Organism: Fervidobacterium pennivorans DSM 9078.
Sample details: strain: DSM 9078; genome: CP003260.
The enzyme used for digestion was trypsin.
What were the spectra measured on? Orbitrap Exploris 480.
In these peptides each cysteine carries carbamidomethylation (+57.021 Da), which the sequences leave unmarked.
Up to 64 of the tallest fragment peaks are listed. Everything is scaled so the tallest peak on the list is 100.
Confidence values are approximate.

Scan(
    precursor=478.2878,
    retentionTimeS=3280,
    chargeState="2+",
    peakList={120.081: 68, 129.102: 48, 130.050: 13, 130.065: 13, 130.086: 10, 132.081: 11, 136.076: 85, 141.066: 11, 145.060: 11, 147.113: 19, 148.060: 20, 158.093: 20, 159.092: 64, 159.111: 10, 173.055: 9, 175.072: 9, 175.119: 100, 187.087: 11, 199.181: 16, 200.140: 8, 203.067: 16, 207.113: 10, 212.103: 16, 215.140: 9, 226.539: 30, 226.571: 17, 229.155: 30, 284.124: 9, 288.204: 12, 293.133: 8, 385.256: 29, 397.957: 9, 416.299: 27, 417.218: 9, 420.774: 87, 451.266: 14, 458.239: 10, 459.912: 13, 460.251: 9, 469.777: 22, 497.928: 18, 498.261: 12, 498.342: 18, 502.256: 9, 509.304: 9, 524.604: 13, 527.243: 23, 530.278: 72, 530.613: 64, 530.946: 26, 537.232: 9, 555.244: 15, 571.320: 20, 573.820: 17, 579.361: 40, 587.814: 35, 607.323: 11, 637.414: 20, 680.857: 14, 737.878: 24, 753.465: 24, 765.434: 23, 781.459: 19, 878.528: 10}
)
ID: DSVRIPIR - firm
PTMs: none
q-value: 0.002
Source protein: Endoglucanase (Ferpe_1841, H9UEE9)
Organism: Fervidobacterium pennivorans
Termini: one end was not made by the enzyme
Order not fixed by the main ion series: V3-R4
Fragment annotation:
* 175.119 = y1
* 288.204 = y2
* 385.256 = y3
* 498.342 = y4
* 420.774 = y7 2+
* 203.067 = b2
* 458.239 = b4
* 571.320 = b5
* 781.459 = b7
* 158.093 = y1-NH3
* 637.414 = y5-NH3
* 284.124 = b3-H2O
* 175.072 = a2
* 753.465 = a7
* 469.777 = prec-NH3 2+